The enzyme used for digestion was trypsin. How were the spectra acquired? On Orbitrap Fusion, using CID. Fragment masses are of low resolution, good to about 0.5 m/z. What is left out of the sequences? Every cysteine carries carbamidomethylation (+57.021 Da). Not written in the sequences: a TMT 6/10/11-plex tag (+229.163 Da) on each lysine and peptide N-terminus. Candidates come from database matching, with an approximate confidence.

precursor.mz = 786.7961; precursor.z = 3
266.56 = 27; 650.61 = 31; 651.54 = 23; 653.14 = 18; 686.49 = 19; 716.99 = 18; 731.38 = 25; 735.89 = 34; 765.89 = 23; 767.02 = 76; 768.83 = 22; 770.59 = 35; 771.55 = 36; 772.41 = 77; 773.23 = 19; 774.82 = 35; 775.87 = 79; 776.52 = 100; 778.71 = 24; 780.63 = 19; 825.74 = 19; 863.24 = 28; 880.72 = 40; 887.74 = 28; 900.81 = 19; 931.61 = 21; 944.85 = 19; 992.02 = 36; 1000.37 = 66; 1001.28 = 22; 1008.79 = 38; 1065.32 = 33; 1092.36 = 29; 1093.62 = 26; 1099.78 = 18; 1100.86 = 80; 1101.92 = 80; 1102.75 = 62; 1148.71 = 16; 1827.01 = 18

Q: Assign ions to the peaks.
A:
  1000.37 b7
  880.72 y14^2+
  1008.79 y16^2+
  771.55 y12-18^2+ or a5
  992.02 b16^2+
  266.56 y2^2+
  731.38 y4-17
  1001.28 b7 isotope
  931.61 y6-17
  780.63 y12^2+
  686.49 b4
  944.85 y15^2+
  1827.01 b15
  1148.71 y8

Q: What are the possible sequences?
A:
1. IQQSLSNPLSISLTDRK - near certain, 99%

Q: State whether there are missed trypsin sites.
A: 1; cleavage was missed after R16.

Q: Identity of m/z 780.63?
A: It is y12^2+ at m/z 780.63: the last 12 residues (SNPLSISLTDRK), charge 2+.

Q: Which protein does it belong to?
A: Outer kinetochore KNL1 complex subunit KNL1 (KNL1, Q8NG31), residues 573 to 589.

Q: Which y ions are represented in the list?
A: y2, y8, y12, y14, y15 and y16.